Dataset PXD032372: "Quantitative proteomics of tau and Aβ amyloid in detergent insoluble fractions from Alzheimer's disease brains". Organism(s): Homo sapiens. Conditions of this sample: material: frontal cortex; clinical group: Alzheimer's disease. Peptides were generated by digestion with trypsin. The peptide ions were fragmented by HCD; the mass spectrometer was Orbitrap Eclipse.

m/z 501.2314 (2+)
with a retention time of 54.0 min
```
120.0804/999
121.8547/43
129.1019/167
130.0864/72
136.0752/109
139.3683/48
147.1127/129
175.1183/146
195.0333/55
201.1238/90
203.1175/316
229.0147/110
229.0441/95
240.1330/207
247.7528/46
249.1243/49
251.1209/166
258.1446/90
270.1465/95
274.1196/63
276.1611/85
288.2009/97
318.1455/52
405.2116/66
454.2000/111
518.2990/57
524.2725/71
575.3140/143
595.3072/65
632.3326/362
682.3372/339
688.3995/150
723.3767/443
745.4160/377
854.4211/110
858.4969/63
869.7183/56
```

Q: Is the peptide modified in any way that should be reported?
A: Nope.

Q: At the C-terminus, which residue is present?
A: It is lysine (K).

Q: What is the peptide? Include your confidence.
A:
1. DGFSATFEK (very high, 99%)

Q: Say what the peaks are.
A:
immonium F 120.0804
y6 682.3372
y1-H2O 129.1019
y1 147.1127
y2-H2O 258.1446
y1-NH3 130.0864
y4 524.2725
y3-H2O 405.2116
y5 595.3072

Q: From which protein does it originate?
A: PH and SEC7 domain-containing protein 2 (PSD2, Q9BQI7), residues 135 to 143.

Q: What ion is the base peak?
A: At m/z 120.0804 the ion is immonium F, which denotes the immonium ion of phenylalanine.